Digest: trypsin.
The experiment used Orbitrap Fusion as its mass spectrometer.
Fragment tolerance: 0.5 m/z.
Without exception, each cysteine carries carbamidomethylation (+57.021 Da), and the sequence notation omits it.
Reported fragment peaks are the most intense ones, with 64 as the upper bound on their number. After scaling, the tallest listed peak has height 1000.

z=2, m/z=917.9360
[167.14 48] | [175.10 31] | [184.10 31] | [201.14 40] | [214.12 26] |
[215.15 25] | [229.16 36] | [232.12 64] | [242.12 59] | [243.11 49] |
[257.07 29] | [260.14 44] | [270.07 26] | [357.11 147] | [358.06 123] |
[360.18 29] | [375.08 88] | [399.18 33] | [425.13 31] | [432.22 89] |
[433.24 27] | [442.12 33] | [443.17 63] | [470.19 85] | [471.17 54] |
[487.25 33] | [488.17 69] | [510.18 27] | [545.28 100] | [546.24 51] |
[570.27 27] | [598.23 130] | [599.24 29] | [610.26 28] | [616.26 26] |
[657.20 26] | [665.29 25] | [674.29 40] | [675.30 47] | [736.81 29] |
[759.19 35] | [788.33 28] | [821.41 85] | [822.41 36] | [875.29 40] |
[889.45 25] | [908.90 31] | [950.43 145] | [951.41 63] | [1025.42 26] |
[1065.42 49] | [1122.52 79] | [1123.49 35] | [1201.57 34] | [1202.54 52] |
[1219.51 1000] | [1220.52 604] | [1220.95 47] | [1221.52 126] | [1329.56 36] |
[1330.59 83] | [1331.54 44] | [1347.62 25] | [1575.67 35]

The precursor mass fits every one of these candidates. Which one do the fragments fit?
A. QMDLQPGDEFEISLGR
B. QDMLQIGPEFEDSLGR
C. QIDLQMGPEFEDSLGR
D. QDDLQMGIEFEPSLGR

Choose A, QMDLQPGDEFEISLGR. The counts of b and y ions that match are 18 for A, 10 for B, 7 for C and 4 for D.

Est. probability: 0.99
Fragment matches:
1219.51 y11
1220.52 y11 isotope
357.11 b3-H2O
950.43 y8
598.23 b5-H2O
545.28 y5
432.22 y4
375.08 b3
470.19 b4-H2O
821.41 y7
1330.59 y12-NH3
1122.52 y10
488.17 b4
951.41 y8 isotope
242.12 b2-H2O
1202.54 y11-NH3
1065.42 y9
1331.54 y12-NH3 isotope
260.14 b2
674.29 y6
1329.56 y12-H2O
822.41 y7 isotope
1123.49 y10 isotope
1201.57 y11-H2O
175.10 y1
908.90 prec-H2O++
610.26 y11++
788.33 y14++
433.24 y4 isotope
214.12 y2-H2O
616.26 b5
1347.62 y12